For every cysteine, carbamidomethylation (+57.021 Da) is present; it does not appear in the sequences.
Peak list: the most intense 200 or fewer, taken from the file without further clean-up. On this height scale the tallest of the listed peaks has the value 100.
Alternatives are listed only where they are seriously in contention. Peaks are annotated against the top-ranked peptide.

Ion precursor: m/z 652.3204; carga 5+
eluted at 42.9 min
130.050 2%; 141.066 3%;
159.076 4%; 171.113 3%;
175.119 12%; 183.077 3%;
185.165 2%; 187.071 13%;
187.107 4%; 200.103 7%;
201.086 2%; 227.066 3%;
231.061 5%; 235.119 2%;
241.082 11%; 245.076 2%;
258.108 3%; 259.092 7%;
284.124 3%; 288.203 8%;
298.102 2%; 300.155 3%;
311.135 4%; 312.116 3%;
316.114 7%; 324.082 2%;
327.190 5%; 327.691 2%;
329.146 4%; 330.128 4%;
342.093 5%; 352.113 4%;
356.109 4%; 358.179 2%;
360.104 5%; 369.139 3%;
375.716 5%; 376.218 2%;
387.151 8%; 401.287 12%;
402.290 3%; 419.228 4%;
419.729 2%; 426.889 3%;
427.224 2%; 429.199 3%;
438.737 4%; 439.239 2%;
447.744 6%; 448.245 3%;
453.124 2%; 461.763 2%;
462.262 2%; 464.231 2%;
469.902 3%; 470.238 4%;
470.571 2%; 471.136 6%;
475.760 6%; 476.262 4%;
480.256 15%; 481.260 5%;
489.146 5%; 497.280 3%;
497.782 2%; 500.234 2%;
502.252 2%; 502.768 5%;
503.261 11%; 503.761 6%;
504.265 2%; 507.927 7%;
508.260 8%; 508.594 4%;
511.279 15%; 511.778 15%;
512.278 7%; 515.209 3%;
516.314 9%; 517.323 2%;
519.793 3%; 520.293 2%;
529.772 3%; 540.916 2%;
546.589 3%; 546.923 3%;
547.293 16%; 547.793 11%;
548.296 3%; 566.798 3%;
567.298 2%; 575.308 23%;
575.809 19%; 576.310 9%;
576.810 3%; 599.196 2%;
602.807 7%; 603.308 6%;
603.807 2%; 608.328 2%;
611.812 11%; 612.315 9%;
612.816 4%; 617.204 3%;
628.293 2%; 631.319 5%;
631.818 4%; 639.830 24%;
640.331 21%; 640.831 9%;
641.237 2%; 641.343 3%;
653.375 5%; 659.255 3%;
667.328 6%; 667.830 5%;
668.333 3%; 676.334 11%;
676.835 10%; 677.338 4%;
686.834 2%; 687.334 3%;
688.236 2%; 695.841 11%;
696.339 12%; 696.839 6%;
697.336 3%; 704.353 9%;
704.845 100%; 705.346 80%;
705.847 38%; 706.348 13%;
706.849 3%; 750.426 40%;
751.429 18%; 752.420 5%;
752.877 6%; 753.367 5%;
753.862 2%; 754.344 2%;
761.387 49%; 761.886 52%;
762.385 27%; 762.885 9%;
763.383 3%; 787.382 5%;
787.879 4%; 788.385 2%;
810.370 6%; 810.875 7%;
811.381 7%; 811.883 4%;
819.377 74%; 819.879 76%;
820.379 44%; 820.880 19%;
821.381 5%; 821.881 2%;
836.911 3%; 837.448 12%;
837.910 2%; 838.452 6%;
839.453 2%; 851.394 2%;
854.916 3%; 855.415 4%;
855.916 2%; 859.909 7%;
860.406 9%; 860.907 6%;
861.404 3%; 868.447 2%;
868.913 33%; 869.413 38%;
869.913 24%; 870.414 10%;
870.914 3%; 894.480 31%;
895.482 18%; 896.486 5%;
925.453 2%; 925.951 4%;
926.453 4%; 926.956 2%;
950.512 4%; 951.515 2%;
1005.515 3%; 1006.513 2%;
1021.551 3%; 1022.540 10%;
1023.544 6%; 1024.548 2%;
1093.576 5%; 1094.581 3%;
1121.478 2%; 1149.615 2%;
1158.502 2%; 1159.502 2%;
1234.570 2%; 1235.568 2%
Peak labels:
704.85	y_13^2
705.35	y_13^2 M+1
819.88	b_14^2 M+1
819.38	b_14^2
761.89	y_14^2 M+1
761.39	y_14^2
820.38	b_14^2 M+2
750.43	y_6
869.41	b_15^2 M+1
705.85	y_13^2 M+2
868.91	b_15^2
894.48	y_8
762.39	y_14^2 M+2
869.91	b_15^2 M+2
639.83	b_11^2
575.31	b_10^2
640.33	b_11^2 M+1
575.81	b_10^2 M+1
820.88	b_14^2 M+3
751.43	y_6 M+1
895.48	y_8 M+1
547.29	y_10^2
511.28	b_9^2
480.26	b_4
511.78	b_9^2 M+1
706.35	y_13^2 M+3
187.07	int. GE
175.12	y_1
401.29	y_3
696.34	b_12-17^2 M+1
611.81	y_11^2
547.79	y_10^2 M+1
695.84	b_12-17^2
241.08	int. EE-18
676.33	y_12^2
503.26	y_9-17^2
676.84	y_12^2 M+1
870.41	b_15^2 M+3
1022.54	y_9
762.89	y_14^2 M+3
516.31	y_4
860.41	b_15-17^2
640.83	b_11^2 M+2
704.35	b_12^2
576.31	int. PHDII
612.32	y_11^2 M+1
508.26	y_14^3 M+1
387.15	int. QEE
288.20	y_2
810.88	b_14-18^2 M+1
259.09	int. EE
316.11	int. GEE
811.38	b_14-18^2 M+2
200.10	int. AQ
507.93	y_14^3
512.28	b_9^2 M+2
859.91	b_15-18^2
602.81	y_11-18^2
475.76	b_8^2
667.33	y_12-18^2
860.91	b_15-17^2 M+1
696.84	b_12-17^2 M+2
503.76	y_9-17^2 M+1
752.88	y_14-17^2
810.37	b_14-18^2
603.31	y_11-18^2 M+1
447.74	y_8^2
1023.54	y_9 M+1
342.09	int. EDD-18
631.32	b_11-17^2
375.72	y_6^2
360.10	int. EDD
896.49	y_8 M+2
327.19	y_5^2
489.15	int. EEDD
502.77	b_9-17^2
231.06	int. DD
667.83	y_12-18^2 M+1
1093.58	y_10
481.26	b_4 M+1
926.45	y_17^2 M+1
925.95	y_17^2
508.59	y_14^3 M+2
677.34	y_12^2 M+2
476.26	b_8^2 M+1
612.82	y_11^2 M+2
438.74	y_8-18^2
159.08	int. GE-28
631.82	b_11-17^2 M+1
311.14	int. AQE-18
329.15	int. AQE
811.88	b_14-18^2 M+3
470.24	b_12^3 M+1
950.51	b_8
330.13	int. DDV
1021.55	b_9
183.08	int. EA-18
548.30	y_10^2 M+2
1005.52	y_9-17
448.25	y_8^2 M+1
546.92	b_14^3 M+1
469.90	b_12^3
227.07	int. ED-18
861.40	b_15-17^2 M+2
171.11	int. LG
300.16	int. LGE
429.20	int. LGEE
546.59	b_14^3
668.33	y_12-18^2 M+2
402.29	y_3 M+1
566.80	b_10-17^2
1094.58	y_10 M+1
258.11	int. QE
697.34	b_12-17^2 M+3
426.89	b_11^3
369.14	int. QEE-18
951.52	b_8 M+1
376.22	y_6^2 M+1
327.69	y_5^2 M+1
926.96	y_17^2 M+2
1149.62	b_10
1006.51	y_9-17 M+1
567.30	b_10-17^2 M+1
439.24	y_8-18^2 M+1
603.81	y_11-18^2 M+2
298.10	int. GEE-18
201.09	int. EA
427.22	b_11^3 M+1
470.57	b_12^3 M+2
235.12	int. HP
358.18	int. PM(ox)I
245.08	int. ED
504.27	y_9-17^2 M+2
1024.55	y_9 M+2
925.45	b_16^2
First choice: DKVHPM(ox)ILAQEEDDVLGEEAQGSPHDIIR
Match confidence: 0.99
Other possibilities: none found
Elemental formula: C138H221N39O50S
Precursor mass error: -0.4 ppm
Matched intensity: 89%
Cleavages seen: 20 of 28
Protein match: Methyltransferase-like protein 22 (METTL22, Q9BUU2)
Organism: Homo sapiens
Order taken from the database: D1-H4, P5-L8, G22-S23

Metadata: In terms of species, the sample is from Homo sapiens. For digestion, trypsin was used. Fragmentation type: HCD.